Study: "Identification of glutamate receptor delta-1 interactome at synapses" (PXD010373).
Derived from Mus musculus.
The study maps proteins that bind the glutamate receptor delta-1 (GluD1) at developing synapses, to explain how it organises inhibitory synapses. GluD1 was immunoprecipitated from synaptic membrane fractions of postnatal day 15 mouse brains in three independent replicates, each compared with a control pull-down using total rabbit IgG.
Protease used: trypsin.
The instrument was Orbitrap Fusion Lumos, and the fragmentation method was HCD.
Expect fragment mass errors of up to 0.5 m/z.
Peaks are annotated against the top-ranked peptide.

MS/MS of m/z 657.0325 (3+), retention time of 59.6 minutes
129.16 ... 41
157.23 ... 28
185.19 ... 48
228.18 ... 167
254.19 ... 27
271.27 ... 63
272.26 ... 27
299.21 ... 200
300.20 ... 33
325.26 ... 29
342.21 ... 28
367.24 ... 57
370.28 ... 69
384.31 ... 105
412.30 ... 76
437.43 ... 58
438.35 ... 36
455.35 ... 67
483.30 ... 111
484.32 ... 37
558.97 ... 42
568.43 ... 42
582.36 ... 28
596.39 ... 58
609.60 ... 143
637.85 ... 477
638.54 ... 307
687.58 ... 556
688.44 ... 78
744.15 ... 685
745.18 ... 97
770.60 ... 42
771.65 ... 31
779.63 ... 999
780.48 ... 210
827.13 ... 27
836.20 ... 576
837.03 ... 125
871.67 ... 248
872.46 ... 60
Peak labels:
437.43  y8^2
558.97  y10^2 +QD
609.60  y11^2 +T
637.85  y12^2 +G
687.58  y13^2 +V
744.15  y14^2 +L
779.63  y15^2 +A
836.20  y16^2 +L
871.67  y17^2 +A
228.18  b3 +GGL
299.21  b4 +A
412.30  b5 +L
483.30  b6 +A
596.39  b7 +L
157.23  y1-H2O
254.19  y2-H2O
342.21  y3-NH3
770.60  y15-H2O^2
827.13  y16-H2O^2
384.31  a5
455.35  a6
568.43  a7
484.32  b6 13C
Proposed peptides:
1. GGLALALVGTQDRISASSPR, probability 0.99
Mods: none
Elemental formula: C83H145N27O28
Monoisotopic mass: 1968.0752 Da
Source protein: Arf-GAP with GTPase, ANK repeat and PH domain-containing protein 2 (Agap2, Q3UHD9)
Species: Mus musculus
Neutral mass: 1968.076 Da
Order not shown by the fragments: G1-L3, Q11-D12, R13-R20